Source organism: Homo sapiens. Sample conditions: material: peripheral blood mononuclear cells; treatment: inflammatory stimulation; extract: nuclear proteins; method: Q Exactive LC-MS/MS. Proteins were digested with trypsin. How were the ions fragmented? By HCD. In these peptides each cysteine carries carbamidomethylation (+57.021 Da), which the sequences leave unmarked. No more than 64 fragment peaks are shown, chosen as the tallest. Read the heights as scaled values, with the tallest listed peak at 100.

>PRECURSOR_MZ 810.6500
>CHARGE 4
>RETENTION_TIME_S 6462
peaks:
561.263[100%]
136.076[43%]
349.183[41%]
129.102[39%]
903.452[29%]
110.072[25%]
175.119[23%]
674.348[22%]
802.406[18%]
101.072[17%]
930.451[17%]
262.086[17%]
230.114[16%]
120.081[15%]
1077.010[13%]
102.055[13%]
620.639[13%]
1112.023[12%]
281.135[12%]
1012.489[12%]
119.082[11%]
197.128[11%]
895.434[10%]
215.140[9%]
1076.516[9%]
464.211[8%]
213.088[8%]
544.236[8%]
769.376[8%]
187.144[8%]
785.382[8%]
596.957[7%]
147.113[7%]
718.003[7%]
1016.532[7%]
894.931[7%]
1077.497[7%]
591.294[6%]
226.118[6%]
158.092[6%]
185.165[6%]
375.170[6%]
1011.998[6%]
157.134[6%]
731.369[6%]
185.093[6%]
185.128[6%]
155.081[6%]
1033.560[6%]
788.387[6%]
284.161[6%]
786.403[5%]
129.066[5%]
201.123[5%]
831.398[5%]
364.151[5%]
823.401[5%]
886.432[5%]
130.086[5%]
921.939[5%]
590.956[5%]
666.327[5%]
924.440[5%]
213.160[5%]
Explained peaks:
175.12 → y1 +R
349.18 → y3 +SS
464.21 → y4 +D
561.26 → y5 +P
281.14 → y5^2+
674.35 → y6 +I
802.41 → y7 +Q
903.45 → y8 +T
1016.53 → y9 +L
262.09 → b2 +TC
375.17 → b3 +I
894.93 → b15^2+
596.96 → b15^3+
930.45 → b16^2+ +A
620.64 → b16^3+
1076.52 → b18^2+ +YE
718.00 → b18^3+
1112.02 → b19^2+ +A
158.09 → y1-NH3
544.24 → y5-NH3
785.38 → y7-NH3
886.43 → y8-NH3
769.38 → b6-H2O
921.94 → b16-NH3^2+
157.13 → int. AL-CO
185.09 → int. PD-CO
185.13 → int. AL
187.14 → int. LT-CO
197.13 → int. LT-H2O
213.09 → int. PD
215.14 → int. LT
230.11 → int. TQ
364.15 → int. AYE
101.07 → immonium Q
102.06 → immonium E
110.07 → immonium H
120.08 → immonium F
136.08 → immonium Y
895.43 → b15^2+ iso1
1077.01 → b18^2+ iso1
Sequence: TCIFKHHLDLGHNSQAYEALTQIPDSSR picked at isotope +1 [fairly confident, 90%]
Modifications: only the fixed ones | Formula: C140H216N42O45S | Protein match: Nuclear pore complex protein Nup160 (NUP160, Q12769) | Residues: 1002-1029 | Taxon: Homo sapiens